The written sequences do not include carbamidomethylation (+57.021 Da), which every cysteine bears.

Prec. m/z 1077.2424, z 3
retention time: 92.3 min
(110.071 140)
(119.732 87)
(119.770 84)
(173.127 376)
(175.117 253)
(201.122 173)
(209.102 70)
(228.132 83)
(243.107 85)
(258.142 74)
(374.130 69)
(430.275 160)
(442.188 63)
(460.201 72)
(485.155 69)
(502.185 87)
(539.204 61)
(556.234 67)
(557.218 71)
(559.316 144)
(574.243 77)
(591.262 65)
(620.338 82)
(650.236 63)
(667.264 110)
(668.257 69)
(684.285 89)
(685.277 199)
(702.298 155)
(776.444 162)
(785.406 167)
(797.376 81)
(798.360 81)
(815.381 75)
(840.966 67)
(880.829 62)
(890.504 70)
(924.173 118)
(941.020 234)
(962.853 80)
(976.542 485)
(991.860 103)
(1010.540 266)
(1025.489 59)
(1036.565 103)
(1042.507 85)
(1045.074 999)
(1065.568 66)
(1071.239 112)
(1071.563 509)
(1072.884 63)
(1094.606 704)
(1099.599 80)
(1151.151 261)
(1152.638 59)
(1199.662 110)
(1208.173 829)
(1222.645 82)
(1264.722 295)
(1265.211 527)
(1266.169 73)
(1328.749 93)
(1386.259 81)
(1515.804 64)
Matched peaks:
  1045.074 y19²⁺
  1208.173 y22²⁺
  1094.606 y20²⁺
  1071.563 precursor-NH3³⁺
  976.542 y18²⁺
  173.127 a2
  1264.722 y23²⁺
  1010.540 y28³⁺
  1151.151 y21²⁺
  175.117 y1
  941.020 y17²⁺
  685.277 b7-NH3
  201.122 b2
  785.406 y7
  776.444 y14²⁺
  430.275 y4
  702.298 b7
  559.316 y5
  110.071 imm. H
  1071.239 precursor-H2O³⁺
  1199.662 y22-NH3²⁺
  1036.565 y19-NH3²⁺
  1328.749 y24²⁺
  684.285 b7-H2O
  1042.507 b10
  243.107 NQ internal
  228.132 IN internal
  620.338 y11²⁺
  1222.645 y11-NH3
  797.376 b8-H2O
  798.360 b8-NH3
  574.243 b6
  815.381 b8
  258.142 b3
  460.201 b5
  557.218 b6-NH3
  890.504 y16²⁺
  209.102 HA internal
  374.130 GSDN internal
  556.234 b6-H2O
  840.966 y15²⁺
  442.188 b5-H2O
  1025.489 b10-NH3
What it could be:
1. SLGSDNQINIVHATVEALKGLQRPEEIAAR	99%
PTMs: none; Elemental formula: C138H233N43O46; Matched intensity: 80%; Backbone bonds with an ion: 19 of 29; Organism: Streptomyces coelicolor

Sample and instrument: Sample from Streptomyces coelicolor A3(2). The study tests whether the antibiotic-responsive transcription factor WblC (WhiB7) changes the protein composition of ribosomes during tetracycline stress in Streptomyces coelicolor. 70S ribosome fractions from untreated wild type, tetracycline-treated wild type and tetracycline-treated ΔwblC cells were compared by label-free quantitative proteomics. Sample details: strain: A3(2); material: 70S ribosome fraction; genotype: wild type; treatment: untreated. The proteins underwent trypsin digestion. Peptides were fragmented with HCD and the spectra were recorded on Q Exactive.